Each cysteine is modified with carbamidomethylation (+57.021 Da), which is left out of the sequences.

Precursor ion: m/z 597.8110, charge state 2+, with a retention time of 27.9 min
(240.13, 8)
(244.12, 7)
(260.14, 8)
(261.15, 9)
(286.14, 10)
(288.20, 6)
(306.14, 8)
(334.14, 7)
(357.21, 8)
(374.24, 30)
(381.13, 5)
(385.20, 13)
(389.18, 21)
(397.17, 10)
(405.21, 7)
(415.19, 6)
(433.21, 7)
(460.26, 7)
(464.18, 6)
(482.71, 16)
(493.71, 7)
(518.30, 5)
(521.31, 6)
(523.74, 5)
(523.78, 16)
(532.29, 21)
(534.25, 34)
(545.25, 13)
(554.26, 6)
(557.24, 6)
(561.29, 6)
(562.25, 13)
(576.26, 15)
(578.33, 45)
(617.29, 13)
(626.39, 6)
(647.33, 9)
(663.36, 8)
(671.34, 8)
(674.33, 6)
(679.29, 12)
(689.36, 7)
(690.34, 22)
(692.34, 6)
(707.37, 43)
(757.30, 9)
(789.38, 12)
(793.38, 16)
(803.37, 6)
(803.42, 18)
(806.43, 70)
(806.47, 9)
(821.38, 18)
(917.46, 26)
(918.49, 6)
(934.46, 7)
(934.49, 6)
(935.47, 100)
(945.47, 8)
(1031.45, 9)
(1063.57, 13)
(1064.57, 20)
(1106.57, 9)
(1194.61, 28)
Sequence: MKEVEGFINK
Est. probability: 99%
Close rivals: none close
Calculated monoisotopic mass: 1193.6114 Da | Mass error: -3.3 ppm | Backbone bonds with an ion: 8 of 9 | Protein match: Serpin domain-containing protein (A0A8C9YKK6) | Location: 272-281 | Order not shown by the fragments: N9-K10
Fragment annotation:
y8	935.47
y7	806.43
y5	578.33
y6	707.37
y3	374.24
prec	1194.61
y8-18	917.46
y6-17	690.34
y9(2+)	532.29
b3	389.18
b7	821.38
a7	793.38
y9-17(2+)	523.78
b5	617.29
y9	1063.57
internal VEG	286.14
y2	261.15
b2	260.14
y3-17	357.21
internal EGF	334.14
internal VEGF	433.21
y6-18	689.36
b8	934.46
y4	521.31
b7-18	803.37
y5-17	561.29

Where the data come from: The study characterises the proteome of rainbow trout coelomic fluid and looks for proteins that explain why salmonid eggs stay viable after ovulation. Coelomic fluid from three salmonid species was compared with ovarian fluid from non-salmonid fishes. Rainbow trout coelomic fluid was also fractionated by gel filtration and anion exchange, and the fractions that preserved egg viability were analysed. Cleaved with trypsin. Source instrument: timsTOF Pro.